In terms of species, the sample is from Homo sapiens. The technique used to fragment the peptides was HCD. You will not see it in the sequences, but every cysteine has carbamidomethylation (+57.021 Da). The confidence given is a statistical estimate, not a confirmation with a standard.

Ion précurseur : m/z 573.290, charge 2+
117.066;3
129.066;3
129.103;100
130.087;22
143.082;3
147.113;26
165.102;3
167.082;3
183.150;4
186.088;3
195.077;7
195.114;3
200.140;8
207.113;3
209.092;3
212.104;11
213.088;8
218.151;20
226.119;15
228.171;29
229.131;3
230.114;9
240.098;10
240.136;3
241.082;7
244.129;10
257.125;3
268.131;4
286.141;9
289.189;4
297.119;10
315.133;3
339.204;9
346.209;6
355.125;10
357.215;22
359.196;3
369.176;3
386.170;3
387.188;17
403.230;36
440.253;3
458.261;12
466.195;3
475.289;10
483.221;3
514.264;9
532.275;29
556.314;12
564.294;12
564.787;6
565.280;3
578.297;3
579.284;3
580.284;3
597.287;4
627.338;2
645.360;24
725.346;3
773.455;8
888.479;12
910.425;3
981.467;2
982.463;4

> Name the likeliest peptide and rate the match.
1. QEDKLEGGAAK, probable

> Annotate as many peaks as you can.
147.113 (y1) | 218.151 (y2) | 289.189 (y3) | 346.209 (y4) | 403.230 (y5) | 532.275 (y6) | 645.360 (y7) | 773.455 (y8) | 888.479 (y9) | 129.103 (y1-H2O) | 130.087 (y1-NH3) | 200.140 (y2-H2O) | 514.264 (y6-H2O) | 240.098 (b2-H2O) | 241.082 (b2-NH3) | 355.125 (b3-H2O) | 483.221 (b4-H2O) | 597.287 (b5-NH3) | 725.346 (b6-H2O) | 910.425 (b9-H2O) | 981.467 (b10-H2O) | 982.463 (b10-NH3) | 230.114 (a2) | 564.294 (prec-H2O++) | 564.787 (prec-NH3++) | 129.066 (internal GA) | 143.082 (internal AA) | 186.088 (internal GGA) | 244.129 (internal DK) | 257.125 (internal GGAA) | 315.133 (internal EGGA) | 357.215 (internal DKL)